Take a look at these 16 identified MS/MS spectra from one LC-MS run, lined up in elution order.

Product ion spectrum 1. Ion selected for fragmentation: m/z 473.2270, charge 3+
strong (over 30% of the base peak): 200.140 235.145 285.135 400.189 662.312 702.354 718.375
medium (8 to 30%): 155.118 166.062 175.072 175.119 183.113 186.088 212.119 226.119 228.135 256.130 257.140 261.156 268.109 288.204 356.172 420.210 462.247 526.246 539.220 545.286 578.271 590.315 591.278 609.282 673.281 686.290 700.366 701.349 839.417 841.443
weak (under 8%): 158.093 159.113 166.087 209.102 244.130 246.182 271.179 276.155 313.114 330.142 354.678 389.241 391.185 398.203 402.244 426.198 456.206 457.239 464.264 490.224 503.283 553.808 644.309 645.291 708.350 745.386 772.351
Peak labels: y1 +R at 175.119 | y4 +AVG at 402.244 | y7 +GNE at 702.354 | y8 +H at 839.417 | y8++ at 420.210 | y11++ +ANM at 578.271 | y1-NH3 at 158.093 | y5-H2O++ at 257.140 | a2 at 235.145
Possible peptides:
1. YVANMHGNEAVGR: 90%
Cleavages seen: 5 of 12
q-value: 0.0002
Neutral mass: 1416.659 Da
Residues the ladder does not order: Y1-V2, A3-M5, G7-E9, A10-G12

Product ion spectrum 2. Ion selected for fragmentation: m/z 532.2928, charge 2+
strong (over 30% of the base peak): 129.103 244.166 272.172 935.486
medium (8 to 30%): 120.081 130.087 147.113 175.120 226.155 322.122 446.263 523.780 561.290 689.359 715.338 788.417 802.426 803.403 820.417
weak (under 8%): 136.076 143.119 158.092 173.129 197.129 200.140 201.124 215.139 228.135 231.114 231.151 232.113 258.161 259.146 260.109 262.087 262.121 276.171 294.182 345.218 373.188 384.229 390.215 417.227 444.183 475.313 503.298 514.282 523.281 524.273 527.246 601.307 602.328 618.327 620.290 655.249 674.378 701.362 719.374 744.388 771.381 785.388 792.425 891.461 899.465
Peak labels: y1 +K at 147.113 | y2 +P at 244.166 | y4 +TT at 446.263 | y5 +D at 561.290 | y6 +I at 674.378 | y7 +N at 788.417 | y8 +F at 935.486 | b2 +KF at 276.171 | b3 +N at 390.215 | b4 +I at 503.298 | b5 +D at 618.327 | b6 +T at 719.374 | b7 +T at 820.417 | y1-H2O at 129.103 | y1-NH3 at 130.087 | y2-H2O at 226.155 | b2-H2O at 258.161 | b2-NH3 at 259.146 | b3-NH3 at 373.188 | b6-H2O at 701.362 | b7-NH3 at 803.403 | b8-H2O at 899.465 | a7 at 792.425 | p-NH3++ at 523.780 | int NI-CO at 200.140 | int NI at 228.135 | int FN at 262.121 | F immonium at 120.081
Possible peptides:
1. KFNIDTTPK: 99%
Cleavages seen: 8 of 8
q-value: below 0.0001
Neutral mass: 1062.571 Da
Residues the ladder does not order: none

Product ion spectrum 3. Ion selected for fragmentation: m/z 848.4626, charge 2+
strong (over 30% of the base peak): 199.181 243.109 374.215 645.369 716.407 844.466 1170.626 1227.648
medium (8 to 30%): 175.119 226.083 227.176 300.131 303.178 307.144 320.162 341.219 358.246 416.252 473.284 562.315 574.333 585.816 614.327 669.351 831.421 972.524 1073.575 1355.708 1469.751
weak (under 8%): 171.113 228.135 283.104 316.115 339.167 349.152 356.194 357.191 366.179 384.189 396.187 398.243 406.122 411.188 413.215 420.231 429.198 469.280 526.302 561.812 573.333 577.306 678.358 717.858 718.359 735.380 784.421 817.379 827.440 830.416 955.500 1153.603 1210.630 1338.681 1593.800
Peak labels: y1 +R at 175.119 | y2 +Q at 303.178 | y3 +A at 374.215 | y4 +V at 473.284 | y5 +T at 574.333 | y6 +A at 645.369 | y7 +A at 716.407 | y8 +Q at 844.466 | y9 +Q at 972.524 | y10 +T at 1073.575 | y11 +P at 1170.626 | y11++ at 585.816 | y12 +G at 1227.648 | y12++ at 614.327 | y13 +Q at 1355.708 | y13++ at 678.358 | y14 +N at 1469.751 | y14++ at 735.380 | b2 +LL at 227.176 | b3 +N at 341.219 | b4 +Q at 469.280 | b5 +G at 526.302 | y3-NH3 at 357.191 | y8-NH3 at 827.440 | y9-NH3 at 955.500 | y11-NH3 at 1153.603 | y11-NH3++ at 577.306 | y12-NH3 at 1210.630 | y13-NH3 at 1338.681 | y13-H2O++ at 669.351 | a2 at 199.181 | int VA at 171.113 | int LN at 228.135 | int NQ at 243.109 | int NQG at 300.131 | int LNQ at 356.194 | int QGPT at 384.189 | int LNQG at 413.215
Possible peptides:
1. LLNQGPTQQAATVAQR: 99%
Cleavages seen: 14 of 15
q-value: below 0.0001
Neutral mass: 1694.911 Da
Residues the ladder does not order: none

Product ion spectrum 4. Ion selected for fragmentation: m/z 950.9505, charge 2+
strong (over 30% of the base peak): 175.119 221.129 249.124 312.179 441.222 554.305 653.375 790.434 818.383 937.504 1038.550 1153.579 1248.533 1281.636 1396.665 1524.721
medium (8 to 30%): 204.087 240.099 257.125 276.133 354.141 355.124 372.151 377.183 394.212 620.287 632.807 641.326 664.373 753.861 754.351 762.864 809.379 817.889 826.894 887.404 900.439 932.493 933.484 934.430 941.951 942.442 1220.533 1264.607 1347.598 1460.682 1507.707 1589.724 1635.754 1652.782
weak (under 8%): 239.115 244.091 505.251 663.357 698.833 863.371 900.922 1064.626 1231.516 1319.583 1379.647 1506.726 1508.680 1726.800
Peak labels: y1 +R at 175.119 | y2 +H at 312.179 | y3 +E at 441.222 | y4 +I at 554.305 | y5 +V at 653.375 | y6 +H at 790.434 | y7 +F at 937.504 | y8 +T at 1038.550 | y9 +D at 1153.579 | y10 +Q at 1281.636 | y10++ at 641.326 | y11 +D at 1396.665 | y11++ at 698.833 | y12 +Q at 1524.721 | y12++ at 762.864 | y13 +Q at 1652.782 | y13++ at 826.894 | b2 +TF at 249.124 | b3 +Q at 377.183 | b10 at 1248.533 | b11 +V at 1347.598 | b12 +I at 1460.682 | b13 +E at 1589.724 | b14 +H at 1726.800 | y10-NH3 at 1264.607 | y10-NH3++ at 632.807 | y11-NH3 at 1379.647 | y12-NH3 at 1507.707 | y12-H2O++ at 753.861 | y12-NH3++ at 754.351 | y13-NH3 at 1635.754 | y13-H2O++ at 817.889 | y13-NH3++ at 818.383 | a2 at 221.129 | a10 at 1220.533 | p-H2O++ at 941.951 | p-NH3++ at 942.442 | int QD at 244.091 | int QQ at 257.125 | int FQ at 276.133 | int QQD at 372.151
Possible peptides:
1. TFQQDQDTFHVIEHR: 99%
Cleavages seen: 13 of 14
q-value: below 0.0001
Neutral mass: 1899.886 Da
Residues the ladder does not order: T1-F2

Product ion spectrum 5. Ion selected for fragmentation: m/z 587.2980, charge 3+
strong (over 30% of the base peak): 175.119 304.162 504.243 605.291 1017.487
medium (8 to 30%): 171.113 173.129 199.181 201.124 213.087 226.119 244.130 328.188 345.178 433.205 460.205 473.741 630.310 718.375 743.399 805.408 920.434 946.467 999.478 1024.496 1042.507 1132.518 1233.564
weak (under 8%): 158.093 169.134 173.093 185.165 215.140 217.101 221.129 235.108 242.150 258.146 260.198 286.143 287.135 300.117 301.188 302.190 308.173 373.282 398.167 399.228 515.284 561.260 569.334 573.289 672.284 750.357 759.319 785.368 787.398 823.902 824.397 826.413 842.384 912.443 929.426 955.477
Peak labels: y1 +R at 175.119 | y2 +E at 304.162 | y3 +E at 433.205 | y4 +A at 504.243 | y5 +T at 605.291 | y6 +L at 718.375 | y7 +S at 805.408 | y8 +D at 920.434 | y9 +P at 1017.487 | y10 +D at 1132.518 | y11 +T at 1233.564 | y15++ at 823.902 | b2 +LG at 171.113 | b4 +ID at 399.228 | b7 +KTD at 743.399 | b9 +PD at 955.477 | b10 +S at 1042.507 | y1-NH3 at 158.093 | y2-NH3 at 287.135 | y7-H2O at 787.398 | y9-H2O at 999.478 | b10-H2O at 1024.496 | int TA at 173.093 | int SL-CO at 173.129 | int SL at 201.124 | int DP at 213.087 | int LT at 215.140 | int DK at 244.130 | int GID at 286.143 | int DKT at 345.178 | int DKTD at 460.205 | y15++ isotope at 824.397
Possible peptides:
1. LGIDKTDPDSLTAEER: 99%
Cleavages seen: 14 of 15
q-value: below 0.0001
Neutral mass: 1758.872 Da
Residues the ladder does not order: I3-D4

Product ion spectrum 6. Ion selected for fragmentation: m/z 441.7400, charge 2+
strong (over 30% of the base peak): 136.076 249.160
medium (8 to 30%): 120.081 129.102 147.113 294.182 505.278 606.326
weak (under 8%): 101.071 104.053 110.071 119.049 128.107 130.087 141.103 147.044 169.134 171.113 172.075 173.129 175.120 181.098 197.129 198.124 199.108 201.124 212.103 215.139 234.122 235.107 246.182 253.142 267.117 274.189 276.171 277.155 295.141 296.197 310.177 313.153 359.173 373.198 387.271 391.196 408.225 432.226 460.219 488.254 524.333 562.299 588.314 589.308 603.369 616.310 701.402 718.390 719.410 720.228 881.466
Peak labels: y1 +K at 147.113 | y2 +F at 294.182 | y3 +N at 408.225 | y4 +P at 505.278 | y4++ at 253.142 | y5 +T at 606.326 | y6 +L at 719.410 | b2 +YL at 277.155 | y1-H2O at 129.102 | y1-NH3 at 130.087 | y2-H2O at 276.171 | y3-NH3 at 391.196 | y4-NH3 at 488.254 | y5-H2O at 588.314 | y6-H2O at 701.402 | a2 at 249.160 | int TP-CO at 171.113 | int TP-H2O at 181.098 | int LT-H2O at 197.129 | int TP at 199.108 | int PN at 212.103 | int LT at 215.139 | int TPN-H2O at 295.141 | int TPN at 313.153 | int PNF at 359.173 | int TPNF at 460.219 | F immonium at 120.081 | Y immonium at 136.076
Possible peptides:
1. YLTPNFK: 99%
Cleavages seen: 6 of 6
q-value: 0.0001
Neutral mass: 881.465 Da
Residues the ladder does not order: none

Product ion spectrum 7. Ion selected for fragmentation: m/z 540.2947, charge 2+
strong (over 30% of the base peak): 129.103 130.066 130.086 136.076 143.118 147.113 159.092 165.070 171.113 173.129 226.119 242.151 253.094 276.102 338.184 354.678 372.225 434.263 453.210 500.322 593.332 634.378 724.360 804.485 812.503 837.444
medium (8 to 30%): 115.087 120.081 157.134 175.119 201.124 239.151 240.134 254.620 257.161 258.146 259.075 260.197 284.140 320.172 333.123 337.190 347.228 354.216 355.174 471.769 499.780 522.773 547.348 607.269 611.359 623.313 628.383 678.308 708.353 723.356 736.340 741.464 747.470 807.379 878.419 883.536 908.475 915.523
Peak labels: y1 +K at 147.113 | y2 +L at 260.197 | y3 +S at 347.228 | y4 +S at 434.263 | y5 +L at 547.348 | y6 +S at 634.378 | y7 +L at 747.470 | y8 +G at 804.485 | b2 +M(+15.99)Q at 276.102 | b3 +G at 333.123 | y1-H2O at 129.103 | y1-NH3 at 130.086 | y9-NH3 at 915.523 | b2-NH3 at 259.075 | int GLS-H2O at 240.134 | int GLS at 258.146
Possible peptides:
1. M(+15.99)QGLSLSSLK: 99%
Cleavages seen: 8 of 9
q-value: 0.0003
Neutral mass: 1078.575 Da
Residues the ladder does not order: M1-Q2

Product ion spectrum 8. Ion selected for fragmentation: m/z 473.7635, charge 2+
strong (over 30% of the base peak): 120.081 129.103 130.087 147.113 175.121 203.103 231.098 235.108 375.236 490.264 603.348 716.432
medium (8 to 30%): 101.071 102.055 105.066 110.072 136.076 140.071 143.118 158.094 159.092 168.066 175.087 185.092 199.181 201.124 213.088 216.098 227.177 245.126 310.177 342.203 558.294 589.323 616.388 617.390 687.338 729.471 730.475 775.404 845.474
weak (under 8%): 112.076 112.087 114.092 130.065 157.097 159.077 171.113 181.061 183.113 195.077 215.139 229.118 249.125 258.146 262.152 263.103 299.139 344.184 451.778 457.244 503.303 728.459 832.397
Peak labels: y1 +R at 175.121 | y2 +S at 262.152 | y3 +L at 375.236 | y4 +D at 490.264 | y5 +L at 603.348 | y6 +L at 716.432 | y7 +E at 845.474 | b2 +TE at 231.098 | b3 +L at 344.184 | y1-NH3 at 158.094 | y2-NH3 at 245.126 | b2-H2O at 213.088 | a2 at 203.103 | int LS-H2O at 183.113 | int LL-CO at 199.181 | int LS at 201.124 | int LL at 227.177 | int LD at 229.118 | int LLD at 342.203 | E immonium at 102.055 | R-NH3 immonium at 112.087
Possible peptides:
1. TELLDLSR: 99%
Cleavages seen: 7 of 7
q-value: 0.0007
Neutral mass: 945.512 Da
Residues the ladder does not order: none

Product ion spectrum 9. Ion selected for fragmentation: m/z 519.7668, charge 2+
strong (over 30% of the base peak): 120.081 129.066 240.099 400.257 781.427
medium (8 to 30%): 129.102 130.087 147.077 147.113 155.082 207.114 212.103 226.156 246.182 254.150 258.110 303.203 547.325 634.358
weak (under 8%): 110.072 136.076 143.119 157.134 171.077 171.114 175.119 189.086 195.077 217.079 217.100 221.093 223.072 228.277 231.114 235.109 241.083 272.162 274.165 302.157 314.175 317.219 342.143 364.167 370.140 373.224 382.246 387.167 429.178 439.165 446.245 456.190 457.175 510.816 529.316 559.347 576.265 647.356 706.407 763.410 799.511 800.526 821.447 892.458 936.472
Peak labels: y1 +K at 147.113 | y2 +V at 246.182 | y3 +G at 303.203 | y4 +P at 400.257 | y5 +F at 547.325 | y5++ at 274.165 | y6 +S at 634.358 | y7 +F at 781.427 | b2 +EQ at 258.110 | y1-H2O at 129.102 | y1-NH3 at 130.087 | y4-H2O at 382.246 | y7-H2O at 763.410 | y8-NH3 at 892.458 | y8-H2O++ at 446.245 | b2-H2O at 240.099 | b2-NH3 at 241.083 | b3-H2O at 387.167 | int PG at 155.082 | int FS-CO at 207.114 | int FS at 235.109 | int PGV at 254.150 | F immonium at 120.081
Possible peptides:
1. EQFSFPGVK: 99%
Cleavages seen: 7 of 8
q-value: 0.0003
Neutral mass: 1037.519 Da
Residues the ladder does not order: E1-Q2

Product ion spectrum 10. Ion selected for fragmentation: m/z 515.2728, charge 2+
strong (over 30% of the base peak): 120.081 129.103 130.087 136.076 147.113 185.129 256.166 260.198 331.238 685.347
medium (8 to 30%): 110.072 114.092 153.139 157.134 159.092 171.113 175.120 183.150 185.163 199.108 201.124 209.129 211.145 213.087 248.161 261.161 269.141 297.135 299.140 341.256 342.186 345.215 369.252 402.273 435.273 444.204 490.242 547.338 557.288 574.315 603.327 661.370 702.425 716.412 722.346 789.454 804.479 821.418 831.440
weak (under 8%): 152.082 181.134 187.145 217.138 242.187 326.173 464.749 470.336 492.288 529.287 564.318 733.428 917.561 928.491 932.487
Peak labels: y1 +R at 175.120 | y3 +WE at 490.242 | y4 +L at 603.327 | y5 +L at 716.412 | y6 +D at 831.440 | y7 +P at 928.491 | y7++ at 464.749 | b2 +TP at 199.108 | a2 at 171.113 | W immonium at 159.092
Possible peptides:
1. TPDLLWER: 90%
Cleavages seen: 6 of 7
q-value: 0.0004
Neutral mass: 1028.531 Da
Residues the ladder does not order: W6-E7

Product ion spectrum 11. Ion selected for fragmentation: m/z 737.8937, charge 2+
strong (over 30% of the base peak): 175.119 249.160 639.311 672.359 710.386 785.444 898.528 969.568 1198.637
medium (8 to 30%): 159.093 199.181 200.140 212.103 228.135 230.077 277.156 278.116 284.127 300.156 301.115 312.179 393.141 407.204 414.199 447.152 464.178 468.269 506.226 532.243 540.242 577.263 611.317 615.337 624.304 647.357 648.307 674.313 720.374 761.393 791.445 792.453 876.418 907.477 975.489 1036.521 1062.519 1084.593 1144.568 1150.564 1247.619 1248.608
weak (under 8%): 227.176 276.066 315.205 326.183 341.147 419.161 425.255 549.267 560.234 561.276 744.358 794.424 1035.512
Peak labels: y1 +R at 175.119 | y2 +H at 312.179 | y4 +GV at 468.269 | y5 +F at 615.337 | y6 +G at 672.359 | y7 +I at 785.444 | y8 +I at 898.528 | y9 +A at 969.568 | y10 +D at 1084.593 | y11 +N at 1198.637 | b2 +LY at 277.156 | b4 +ND at 506.226 | b5 +A at 577.263 | b5-NH3 at 560.234 | a2 at 249.160 | a5 at 549.267 | int II-CO at 199.181 | int II at 227.176 | int ND at 230.077 | int YN at 278.116 | int DAI at 300.156 | int NDA at 301.115 | int YND at 393.141 | int NDAI at 414.199 | int YNDA at 464.178
Possible peptides:
1. LYNDAIIGFGVHR: 99%
Cleavages seen: 10 of 12
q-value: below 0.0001
Neutral mass: 1473.773 Da
Residues the ladder does not order: L1-Y2, G10-V11

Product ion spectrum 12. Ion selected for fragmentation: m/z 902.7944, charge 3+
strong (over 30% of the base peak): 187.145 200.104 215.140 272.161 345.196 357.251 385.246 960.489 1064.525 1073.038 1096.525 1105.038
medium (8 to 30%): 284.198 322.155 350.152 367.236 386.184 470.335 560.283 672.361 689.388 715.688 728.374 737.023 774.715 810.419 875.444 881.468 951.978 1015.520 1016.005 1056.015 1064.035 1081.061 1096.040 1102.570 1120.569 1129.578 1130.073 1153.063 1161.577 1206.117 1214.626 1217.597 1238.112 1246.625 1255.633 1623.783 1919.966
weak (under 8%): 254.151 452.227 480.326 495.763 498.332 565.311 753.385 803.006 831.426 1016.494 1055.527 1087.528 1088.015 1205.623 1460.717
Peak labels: y5 at 689.388 | y5++ at 345.196 | y8++ +VSD at 495.763 | y9++ +E at 560.283 | y18++ at 1105.038 | y19++ +L at 1161.577 | y21++ +GI at 1246.625 | b2 +TL at 215.140 | b3 +G at 272.161 | b4 +I at 385.246 | b5 +L at 498.332 | y5-NH3 at 672.361 | y18-CH4SO++ at 1073.038 | y18-NH3++ at 1096.525 | y19-CH4SO++ at 1129.578 | y19-NH3++ at 1153.063 | y21-CH4SO++ at 1214.626 | y21-NH3++ at 1238.112 | b3-H2O at 254.151 | b4-H2O at 367.236 | a2 at 187.145 | a4 at 357.251 | a5 at 470.335 | p-CH4SO+++ at 881.468 | int LGI at 284.198 | y19-CH4SO++ isotope at 1130.073
Possible peptides:
1. TLGILPEIGFQM(+15.99)RDEVSDNRFPR: 90%
Cleavages seen: 7 of 22
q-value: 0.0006
Neutral mass: 2705.361 Da
Residues the ladder does not order: T1-L2, P6-D14, V16-D18, N19-R23

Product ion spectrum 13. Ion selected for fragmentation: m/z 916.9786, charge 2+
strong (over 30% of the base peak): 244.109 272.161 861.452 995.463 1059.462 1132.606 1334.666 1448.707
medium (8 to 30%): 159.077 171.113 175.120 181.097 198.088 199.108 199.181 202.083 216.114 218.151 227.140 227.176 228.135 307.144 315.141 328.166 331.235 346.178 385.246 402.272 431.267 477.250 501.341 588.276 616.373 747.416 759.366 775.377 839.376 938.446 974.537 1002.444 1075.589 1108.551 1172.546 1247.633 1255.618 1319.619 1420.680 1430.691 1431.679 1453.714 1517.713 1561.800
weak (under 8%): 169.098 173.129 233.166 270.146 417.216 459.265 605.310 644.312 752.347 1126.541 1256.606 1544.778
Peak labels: y2 +AK at 218.151 | y3 +L at 331.235 | y4 +A at 402.272 | y5 +V at 501.341 | y6 +D at 616.373 | y7 +M at 747.416 | y8 +N at 861.452 | y9 +L at 974.537 | y10 +T at 1075.589 | y11 +G at 1132.606 | y12 +D at 1247.633 | y13 +S at 1334.666 | y14 +N at 1448.707 | y15 +L at 1561.800 | b2 +SA at 159.077 | b3 +I at 272.161 | b4 +L at 385.246 | b14 at 1431.679 | y14-H2O at 1430.691 | y15-NH3 at 1544.778 | int VA at 171.113 | int IL-CO at 199.181 | int NS at 202.083 | int IL at 227.176 | int LN at 228.135
Possible peptides:
1. SAILNSDGTLNMDVALAK: 99%
Cleavages seen: 15 of 17
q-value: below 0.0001
Neutral mass: 1831.943 Da
Residues the ladder does not order: S1-A2, A17-K18
Looks chimeric with: GWAPTFIGYSM(+15.99)QGLC(+57.02)K, 2+, precursor 916.43. Ions: b2 at 244.109 | y2 at 307.144 | y4 at 477.250 | y5 at 605.310 | y6 at 752.347 | y7 at 839.376 | y8 at 1002.444 | y9 at 1059.462 | y10 at 1172.546 | y11 at 1319.619 | y13 at 1517.713

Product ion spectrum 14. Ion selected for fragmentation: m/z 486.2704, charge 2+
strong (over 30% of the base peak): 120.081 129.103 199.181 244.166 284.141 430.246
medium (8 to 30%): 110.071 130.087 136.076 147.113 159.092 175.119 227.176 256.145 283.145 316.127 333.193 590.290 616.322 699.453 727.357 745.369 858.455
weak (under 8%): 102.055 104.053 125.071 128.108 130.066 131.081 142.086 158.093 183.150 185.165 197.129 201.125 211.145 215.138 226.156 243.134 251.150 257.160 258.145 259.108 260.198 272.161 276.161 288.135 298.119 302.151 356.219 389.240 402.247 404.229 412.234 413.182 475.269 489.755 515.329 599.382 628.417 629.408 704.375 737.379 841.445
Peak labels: y1 +K at 147.113 | y2 +W at 333.193 | y3 +P at 430.246 | y4 +W at 616.322 | y5 +E at 745.369 | y6 +I at 858.455 | b2 +II at 227.176 | b3 +E at 356.219 | y1-H2O at 129.103 | y1-NH3 at 130.087 | y3-H2O at 412.234 | y5-H2O at 727.357 | a2 at 199.181 | int IE-CO at 215.138 | int IE at 243.134 | int WP-CO at 256.145 | int WP at 284.141 | int EWP at 413.182 | E immonium at 102.055 | W immonium at 159.092
Possible peptides:
1. IIEWPWK: 99%
Cleavages seen: 6 of 6
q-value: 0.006
Neutral mass: 970.526 Da
Residues the ladder does not order: none

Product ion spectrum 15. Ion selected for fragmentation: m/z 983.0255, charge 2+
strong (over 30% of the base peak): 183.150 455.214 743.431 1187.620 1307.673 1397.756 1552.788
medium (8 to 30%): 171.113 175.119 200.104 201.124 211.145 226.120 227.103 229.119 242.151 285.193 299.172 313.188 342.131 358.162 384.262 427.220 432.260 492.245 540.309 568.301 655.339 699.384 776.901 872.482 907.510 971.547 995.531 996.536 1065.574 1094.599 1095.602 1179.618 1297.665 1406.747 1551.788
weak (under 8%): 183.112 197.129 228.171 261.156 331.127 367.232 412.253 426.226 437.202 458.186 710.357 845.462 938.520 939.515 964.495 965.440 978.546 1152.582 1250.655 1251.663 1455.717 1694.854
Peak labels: y7 at 743.431 | y8 +E at 872.482 | y9 +V at 971.547 | y11 +SE at 1187.620 | y13 +PI at 1397.756 | y13++ at 699.384 | b2 +LD at 229.119 | b3 +E at 358.162 | b4 +P at 455.214 | b5 +I at 568.301 | y2-H2O at 228.171 | b4-H2O at 437.202 | a2 at 201.124 | a4 at 427.220 | a5 at 540.309 | int DEP at 342.131
Possible peptides:
1. LDEPIPISEVEPASEIVK: 90%
Cleavages seen: 8 of 17
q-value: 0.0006
Neutral mass: 1964.036 Da
Residues the ladder does not order: L1-D2, P6-I7, S8-E9, P12-K18

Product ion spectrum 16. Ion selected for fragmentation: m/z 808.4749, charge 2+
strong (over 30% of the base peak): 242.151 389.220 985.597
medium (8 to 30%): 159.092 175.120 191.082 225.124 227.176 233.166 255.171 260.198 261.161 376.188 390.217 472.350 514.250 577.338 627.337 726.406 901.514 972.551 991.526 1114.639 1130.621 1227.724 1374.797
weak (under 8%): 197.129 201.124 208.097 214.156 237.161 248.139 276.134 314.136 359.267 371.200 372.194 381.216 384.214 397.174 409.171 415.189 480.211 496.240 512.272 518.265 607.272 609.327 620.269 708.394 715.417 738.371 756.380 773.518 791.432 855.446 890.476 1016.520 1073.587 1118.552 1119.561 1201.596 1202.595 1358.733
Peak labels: y2 +IK at 260.198 | y3 +V at 359.267 | y4 +L at 472.350 | y7 +TTV at 773.518 | y9 +PD at 985.597 | y10 +E at 1114.639 | y11 +I at 1227.724 | y12 +F at 1374.797 | b2 +IQ at 242.151 | b3 +F at 389.220 | b2-NH3 at 225.124 | b3-NH3 at 372.194 | a2 at 214.156 | int TV at 201.124 | int FI-CO at 233.166 | int QF-CO at 248.139 | int FI at 261.161 | int QF at 276.134 | int PDT at 314.136 | int PDTTV at 514.250 | int QFIE at 518.265 | int PDTTVL at 627.337
Possible peptides:
1. IQFIEPDTTVLVIK: 90%
Cleavages seen: 8 of 13
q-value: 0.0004
Neutral mass: 1614.935 Da
Residues the ladder does not order: I1-Q2, P6-D7, T8-V10, I13-K14

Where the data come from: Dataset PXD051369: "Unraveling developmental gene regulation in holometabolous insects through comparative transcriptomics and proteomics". The material is from Bombyx mori. Proteins were cut into peptides with trypsin. The spectra come from Orbitrap Exploris 480, and fragmentation was by HCD.